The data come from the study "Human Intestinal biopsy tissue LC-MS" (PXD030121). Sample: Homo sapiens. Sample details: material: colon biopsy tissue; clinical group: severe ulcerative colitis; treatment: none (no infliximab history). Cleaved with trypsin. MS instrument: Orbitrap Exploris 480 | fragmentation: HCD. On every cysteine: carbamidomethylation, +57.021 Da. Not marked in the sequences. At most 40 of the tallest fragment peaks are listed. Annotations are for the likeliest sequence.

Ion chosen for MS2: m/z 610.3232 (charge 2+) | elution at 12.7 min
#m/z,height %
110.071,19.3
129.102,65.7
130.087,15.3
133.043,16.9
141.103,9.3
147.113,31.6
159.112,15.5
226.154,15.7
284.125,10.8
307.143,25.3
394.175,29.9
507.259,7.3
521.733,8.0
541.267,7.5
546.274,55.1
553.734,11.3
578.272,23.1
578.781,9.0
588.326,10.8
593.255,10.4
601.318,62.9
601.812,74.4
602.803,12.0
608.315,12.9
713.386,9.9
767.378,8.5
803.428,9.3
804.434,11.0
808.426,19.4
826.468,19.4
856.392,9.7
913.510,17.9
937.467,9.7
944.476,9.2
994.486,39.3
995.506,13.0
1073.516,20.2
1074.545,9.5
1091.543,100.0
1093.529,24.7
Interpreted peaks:
147.113 → y1 +K
307.143 → y2 +C
394.175 → y3 +S
937.467 → y8
994.486 → y9 +G
1091.543 → y10 +P
546.274 → y10^2+
226.154 → b2 +KP
826.468 → b8
913.510 → b9 +S
1073.516 → b10 +C
129.102 → y1-H2O
130.087 → y1-NH3
1074.545 → y10-NH3
601.318 → precursor-H2O^2+
601.812 → precursor-NH3^2+
133.043 → immonium C(cam)
What it could be:
  KPGSSVK(+43.01)VSCK - 85%
  another sequence or form - 15%
Formula: C50H90N16O17S
Cleavages seen: 6 of 10
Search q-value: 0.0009
Observed mass: 1218.632 Da
Order taken from the database: S4-V8